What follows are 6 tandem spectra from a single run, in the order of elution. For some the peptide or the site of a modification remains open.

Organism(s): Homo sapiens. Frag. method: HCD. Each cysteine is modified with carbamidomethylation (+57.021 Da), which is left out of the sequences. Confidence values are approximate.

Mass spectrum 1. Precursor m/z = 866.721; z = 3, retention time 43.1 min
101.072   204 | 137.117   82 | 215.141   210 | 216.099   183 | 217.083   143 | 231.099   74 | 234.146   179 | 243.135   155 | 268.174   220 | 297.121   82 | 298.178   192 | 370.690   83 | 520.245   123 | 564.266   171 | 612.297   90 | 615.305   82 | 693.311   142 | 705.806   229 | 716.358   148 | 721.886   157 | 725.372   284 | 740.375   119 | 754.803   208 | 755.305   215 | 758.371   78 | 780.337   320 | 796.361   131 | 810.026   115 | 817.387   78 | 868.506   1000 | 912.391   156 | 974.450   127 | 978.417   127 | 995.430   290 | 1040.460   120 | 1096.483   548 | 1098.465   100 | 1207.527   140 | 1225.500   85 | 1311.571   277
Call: LTTEGGAQTDGQQSQTQSSENSESK (confidence 90%)
Calculated monoisotopic mass: 2597.1325 Da
Taxon: Homo sapiens
Ions assigned:
234.146 → y2
564.266 → y5
693.311 → y6
780.337 → y7
995.430 → y9
1096.483 → y10
1311.571 → y12
215.141 → b2
758.371 → b8
974.450 → b10
978.417 → y9-NH3
1207.527 → y11-NH3
912.391 → y17-NH3^2+
298.178 → b3-H2O
612.297 → b7-H2O
216.099 → internal QS
217.083 → internal TD
231.099 → internal TE
101.072 → immonium Q

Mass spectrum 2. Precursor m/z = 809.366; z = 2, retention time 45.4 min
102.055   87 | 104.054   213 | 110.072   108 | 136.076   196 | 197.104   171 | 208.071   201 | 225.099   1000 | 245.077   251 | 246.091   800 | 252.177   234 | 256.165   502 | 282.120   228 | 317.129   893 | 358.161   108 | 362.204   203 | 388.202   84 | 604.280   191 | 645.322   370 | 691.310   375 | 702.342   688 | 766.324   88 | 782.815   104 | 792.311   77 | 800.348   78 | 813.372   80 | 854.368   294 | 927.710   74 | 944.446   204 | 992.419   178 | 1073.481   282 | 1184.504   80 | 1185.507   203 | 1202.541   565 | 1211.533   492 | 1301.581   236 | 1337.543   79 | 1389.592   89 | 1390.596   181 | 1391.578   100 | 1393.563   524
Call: MNAVEENQGPGESQK (confidence 99%)
Calculated monoisotopic mass: 1616.7100 Da
Taxon: Homo sapiens
Ions assigned:
362.204 → y3
645.322 → y6
702.342 → y7
944.446 → y9
1073.481 → y10
1202.541 → y11
246.091 → b2
317.129 → b3
813.372 → y8-NH3
1185.507 → y11-NH3
358.161 → internal VEE
102.055 → immonium E
104.054 → immonium M

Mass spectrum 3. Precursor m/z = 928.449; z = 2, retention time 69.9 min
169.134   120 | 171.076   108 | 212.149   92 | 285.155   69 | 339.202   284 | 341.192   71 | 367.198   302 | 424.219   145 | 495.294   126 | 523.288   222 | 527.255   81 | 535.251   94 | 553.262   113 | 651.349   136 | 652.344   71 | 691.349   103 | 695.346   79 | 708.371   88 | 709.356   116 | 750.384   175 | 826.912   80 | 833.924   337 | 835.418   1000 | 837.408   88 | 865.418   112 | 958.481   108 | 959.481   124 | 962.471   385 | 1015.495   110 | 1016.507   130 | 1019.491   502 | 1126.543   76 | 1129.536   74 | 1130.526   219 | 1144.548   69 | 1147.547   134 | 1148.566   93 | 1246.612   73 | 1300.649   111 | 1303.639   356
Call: GEPGDVGPQGPRGVQ(+0.98)GPPGP (confidence 90%)
Calculated monoisotopic mass: 1854.8860 Da
Taxon: Homo sapiens
Ions assigned:
367.198 → y4
424.219 → y5
553.262 → y6
709.356 → y8
835.418 → y18^2+
1147.547 → b12
1303.639 → b14
826.912 → y18-NH3^2+
1129.536 → b12-H2O
1130.526 → b12-NH3

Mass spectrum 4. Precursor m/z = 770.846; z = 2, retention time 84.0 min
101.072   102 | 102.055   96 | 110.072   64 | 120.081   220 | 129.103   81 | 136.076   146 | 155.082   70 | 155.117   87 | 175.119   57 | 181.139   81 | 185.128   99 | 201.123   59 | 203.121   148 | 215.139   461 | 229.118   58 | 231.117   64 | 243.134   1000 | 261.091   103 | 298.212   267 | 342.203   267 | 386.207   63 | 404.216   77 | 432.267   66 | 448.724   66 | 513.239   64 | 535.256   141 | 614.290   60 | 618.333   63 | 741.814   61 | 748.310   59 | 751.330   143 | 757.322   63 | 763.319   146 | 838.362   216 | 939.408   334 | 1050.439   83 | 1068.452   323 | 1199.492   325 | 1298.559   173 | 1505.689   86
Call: LEVMETSSEMQEK (confidence 99%)
Calculated monoisotopic mass: 1539.6797 Da
Taxon: Homo sapiens
Ions assigned:
404.216 → y3
535.256 → y4
751.330 → y6
838.362 → y7
939.408 → y8
1068.452 → y9
1199.492 → y10
1298.559 → y11
243.134 → b2
342.203 → b3
129.103 → y1-H2O
386.207 → y3-H2O
1050.439 → y9-H2O
215.139 → a2
201.123 → internal EV-CO
203.121 → internal VM-CO
229.118 → internal EV
231.117 → internal VM
261.091 → internal ME
101.072 → immonium Q
102.055 → immonium E

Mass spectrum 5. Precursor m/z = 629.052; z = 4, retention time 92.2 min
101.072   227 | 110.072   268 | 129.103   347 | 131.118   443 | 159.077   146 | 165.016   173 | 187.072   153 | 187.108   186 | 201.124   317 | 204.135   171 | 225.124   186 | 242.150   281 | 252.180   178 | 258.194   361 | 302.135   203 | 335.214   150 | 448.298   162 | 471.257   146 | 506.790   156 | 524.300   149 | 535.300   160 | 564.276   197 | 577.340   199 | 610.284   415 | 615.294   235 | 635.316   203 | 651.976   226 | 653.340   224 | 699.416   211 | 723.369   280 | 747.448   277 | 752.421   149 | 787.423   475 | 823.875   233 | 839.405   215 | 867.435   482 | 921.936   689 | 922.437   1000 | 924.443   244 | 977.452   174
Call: LQSDVQPVGHDYVEEVRNDEGK (confidence 60%)
Ions assigned:
204.135 → y2
823.875 → y14^2+
921.936 → y16^2+
242.150 → b2
129.103 → y1-H2O
187.108 → y2-NH3
977.452 → y17-NH3^2+
225.124 → b2-NH3
302.135 → internal SDV
101.072 → immonium Q
110.072 → immonium H
922.437 → y16^2+ 13C

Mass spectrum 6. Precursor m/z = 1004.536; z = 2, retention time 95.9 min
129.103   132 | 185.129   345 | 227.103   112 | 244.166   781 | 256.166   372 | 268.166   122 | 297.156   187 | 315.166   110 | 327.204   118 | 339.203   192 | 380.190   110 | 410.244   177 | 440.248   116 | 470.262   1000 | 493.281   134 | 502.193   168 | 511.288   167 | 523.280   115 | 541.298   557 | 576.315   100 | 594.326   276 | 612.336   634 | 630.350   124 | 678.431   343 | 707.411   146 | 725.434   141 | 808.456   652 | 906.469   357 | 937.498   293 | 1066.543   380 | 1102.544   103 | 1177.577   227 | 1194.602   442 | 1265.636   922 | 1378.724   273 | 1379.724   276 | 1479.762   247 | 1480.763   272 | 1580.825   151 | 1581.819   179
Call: IAAATTTLAQEEPVAAPEPK (confidence 99%)
Calculated monoisotopic mass: 2007.0524 Da
Taxon: Homo sapiens
Ions assigned:
244.166 → y2
470.262 → y4
541.298 → y5
612.336 → y6
808.456 → y8
937.498 → y9
1066.543 → y10
1194.602 → y11
1265.636 → y12
1378.724 → y13
1479.762 → y14
1580.825 → y15
185.129 → b2
256.166 → b3
327.204 → b4
630.350 → b7
129.103 → y1-H2O
594.326 → y6-H2O
1177.577 → y11-NH3
410.244 → b5-H2O
511.288 → b6-H2O
227.103 → internal EP
268.166 → internal PVA
315.166 → internal AAAT
339.203 → internal PVAA
1379.724 → y13 13C
1480.763 → y14 13C
1581.819 → y15 13C